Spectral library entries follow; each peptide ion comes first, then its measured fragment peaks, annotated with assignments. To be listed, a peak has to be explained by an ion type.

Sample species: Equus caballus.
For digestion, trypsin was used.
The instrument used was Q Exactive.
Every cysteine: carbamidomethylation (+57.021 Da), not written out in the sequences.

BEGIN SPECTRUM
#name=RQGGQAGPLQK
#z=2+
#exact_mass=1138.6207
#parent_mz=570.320
Ion m/z,norm. int. %,label
101.07,25,imm Q
129.07,9,int. AG
129.10,53,y1-H2O
130.09,23,y1-NH3
147.11,44,y1
226.12,10,int. AGP
257.16,25,y2-H2O
258.15,55,y2-NH3
275.17,9,y2
299.66,10,b6++
328.17,21,b7++
376.69,9,b8++
527.27,24,b5
561.81,23,prec-NH3++
598.31,15,b6
627.33,10,a7
638.30,9,b7-NH3
655.33,100,b7
837.47,50,a9
865.47,42,b9
965.53,17,a10
993.52,12,b10
END SPECTRUM
P(correct): 99%

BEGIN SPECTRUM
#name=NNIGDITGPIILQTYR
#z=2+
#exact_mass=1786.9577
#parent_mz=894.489
Ion m/z,norm. int. %,label
101.07,8,imm Q
136.08,51,imm Y
155.08,8,int. GP
175.12,18,y1
200.14,9,int. NI-CO
212.07,27,b2-NH3
228.13,10,int. NI
229.09,100,b2
286.14,10,int. IGD
325.15,13,b3-NH3
342.18,22,b3
497.20,10,b5-NH3
514.23,11,b5
567.29,9,y4
680.37,11,y5
793.46,10,y6
1003.60,20,y8
1060.62,45,y9
1161.67,47,y10
1274.74,13,y11
1275.75,18,y11 isotope
1389.77,9,y12
1446.80,30,y13
1447.80,36,y13 isotope
END SPECTRUM
P(correct): 99%

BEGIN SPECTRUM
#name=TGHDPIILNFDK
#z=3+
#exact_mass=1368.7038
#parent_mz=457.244
Ion m/z,norm. int. %,label
110.07,70,imm H
120.08,100,imm F
129.10,61,y1-H2O
130.09,20,y1-NH3
147.11,41,y1
262.14,34,y2
296.14,12,b3
393.15,14,b4-H2O
409.21,22,y3
411.16,42,b4
508.22,23,b5
523.25,22,y4
621.30,29,b6
636.34,34,y5
749.42,15,y6
END SPECTRUM
P(correct): 99%